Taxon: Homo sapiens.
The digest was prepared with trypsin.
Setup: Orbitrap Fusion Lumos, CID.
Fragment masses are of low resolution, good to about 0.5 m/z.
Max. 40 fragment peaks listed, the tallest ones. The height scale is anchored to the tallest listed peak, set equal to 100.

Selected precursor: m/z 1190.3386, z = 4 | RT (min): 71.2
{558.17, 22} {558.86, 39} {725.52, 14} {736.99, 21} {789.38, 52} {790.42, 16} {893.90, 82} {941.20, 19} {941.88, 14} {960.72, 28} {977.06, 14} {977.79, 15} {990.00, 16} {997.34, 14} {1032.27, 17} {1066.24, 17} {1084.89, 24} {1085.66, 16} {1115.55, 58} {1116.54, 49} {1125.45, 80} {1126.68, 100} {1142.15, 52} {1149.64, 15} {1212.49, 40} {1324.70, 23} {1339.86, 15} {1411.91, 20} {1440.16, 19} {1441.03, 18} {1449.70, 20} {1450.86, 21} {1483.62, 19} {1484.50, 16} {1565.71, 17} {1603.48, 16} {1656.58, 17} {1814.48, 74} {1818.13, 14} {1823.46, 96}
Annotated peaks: 789.38 is y5 | 1115.55 is y8 +PQT | 558.17 is y8++ | 736.99 is y9++ +K[TMT6plex] | 893.90 is y12++ +PES | 977.06 is y13++ +S[Phospho] | 1084.89 is y15++ +SQ | 1440.16 is y22++ | 1483.62 is y23++ +S | 997.34 is b6 | 1125.45 is b7 +Q | 1449.70 is b10 +PNL | 725.52 is b10++ | 1339.86 is b22++ | 941.20 is y21+++ or b14++ | 790.42 is y5 13C | 1116.54 is y8 13C | 1450.86 is b10 13C
Proposed peptide: [TMT6plex]-FYSQQNQPNLDTQSGPESLLNSQS[Phospho]PESK[TMT6plex]PQTPSQTK[TMT6plex]
ID confidence: favoured, 75%